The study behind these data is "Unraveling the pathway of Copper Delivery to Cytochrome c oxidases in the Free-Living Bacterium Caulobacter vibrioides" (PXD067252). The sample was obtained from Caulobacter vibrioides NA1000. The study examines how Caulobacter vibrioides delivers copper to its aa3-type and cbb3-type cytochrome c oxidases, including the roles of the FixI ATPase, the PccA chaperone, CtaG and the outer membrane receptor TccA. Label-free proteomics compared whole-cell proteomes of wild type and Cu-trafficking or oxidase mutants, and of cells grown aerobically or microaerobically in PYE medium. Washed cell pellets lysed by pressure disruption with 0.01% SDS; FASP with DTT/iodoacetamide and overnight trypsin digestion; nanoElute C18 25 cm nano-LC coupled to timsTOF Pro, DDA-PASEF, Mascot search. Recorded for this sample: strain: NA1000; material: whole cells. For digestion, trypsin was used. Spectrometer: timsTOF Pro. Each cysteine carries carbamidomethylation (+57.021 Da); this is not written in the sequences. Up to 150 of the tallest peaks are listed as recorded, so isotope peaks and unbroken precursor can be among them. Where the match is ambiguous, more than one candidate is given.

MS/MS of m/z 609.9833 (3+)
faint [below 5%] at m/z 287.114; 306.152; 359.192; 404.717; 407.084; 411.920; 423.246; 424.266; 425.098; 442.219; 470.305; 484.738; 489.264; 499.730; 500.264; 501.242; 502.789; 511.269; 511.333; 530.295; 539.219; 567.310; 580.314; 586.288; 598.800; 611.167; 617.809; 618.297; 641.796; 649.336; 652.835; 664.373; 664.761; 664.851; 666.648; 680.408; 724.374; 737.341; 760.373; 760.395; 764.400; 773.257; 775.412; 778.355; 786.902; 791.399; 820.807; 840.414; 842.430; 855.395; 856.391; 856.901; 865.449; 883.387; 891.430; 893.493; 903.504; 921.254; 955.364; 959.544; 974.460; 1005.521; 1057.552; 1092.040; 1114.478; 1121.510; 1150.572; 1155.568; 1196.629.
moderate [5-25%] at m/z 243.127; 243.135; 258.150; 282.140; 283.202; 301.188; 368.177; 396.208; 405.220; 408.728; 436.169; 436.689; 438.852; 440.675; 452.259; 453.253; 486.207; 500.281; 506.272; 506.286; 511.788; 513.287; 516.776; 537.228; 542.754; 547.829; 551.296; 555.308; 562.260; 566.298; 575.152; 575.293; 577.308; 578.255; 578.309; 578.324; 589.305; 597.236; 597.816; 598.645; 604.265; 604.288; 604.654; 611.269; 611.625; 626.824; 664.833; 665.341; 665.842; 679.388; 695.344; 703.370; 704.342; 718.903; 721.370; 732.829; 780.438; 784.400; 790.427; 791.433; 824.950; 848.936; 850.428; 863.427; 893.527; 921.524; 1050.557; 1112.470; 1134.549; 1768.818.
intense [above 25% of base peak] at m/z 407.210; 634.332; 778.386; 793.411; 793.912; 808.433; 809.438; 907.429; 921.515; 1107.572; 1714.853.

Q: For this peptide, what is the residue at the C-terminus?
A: Arginine, R.

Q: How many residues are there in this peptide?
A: It contains 17 residues.

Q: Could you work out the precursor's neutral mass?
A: 1826.928 Da; that is (m/z − 1.00728) times 3.

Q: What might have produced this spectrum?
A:
1. LETRPPNLEGSGAVTMR (very high)

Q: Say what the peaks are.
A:
b2+ 243.135
b7-NH3++ 396.208
b7++ 404.717
y3+ 407.210
b8-H2O++ 452.259
b4+ 500.281
y4+ 506.272
b9-H2O++ 516.776
y5+ 577.308
y5+ isotope 578.309
b5-NH3+ 580.314
b11-NH3++ 589.305
b11++ 597.816
b12-NH3++ 617.809
y6+ 634.332
b13-H2O++ 652.835
y13++ 664.833
y13++ isotope 665.341
y7-NH3+ 704.342
y7+ 721.370
y8-H2O+ 760.373
y8+ 778.386
a7+ 780.438
y15-H2O++ 784.400
b7-H2O+ 790.427
b7-NH3+ 791.399
b7-H2O+ isotope 791.433
y15++ 793.411
y15++ isotope 793.912
b7+ 808.433
b7+ isotope 809.438
y16-H2O++ 848.936
b8-H2O+ 903.504
y9+ 907.429
b8+ 921.515
b9+ 1050.557
b10+ 1107.572
y11+ 1134.549
y16+ 1714.853

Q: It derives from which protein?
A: Pilus assembly ATPase CpaF (cpaF, A0A0H3CDS2), residues 323 to 339.

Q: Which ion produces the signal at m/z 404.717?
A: The ion at m/z 404.717 is b7++, corresponding to the first 7 residues (LETRPPN), charge 2+.

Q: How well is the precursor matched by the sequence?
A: Referenced to the computed m/z of 609.9842, the error is -1.5 ppm.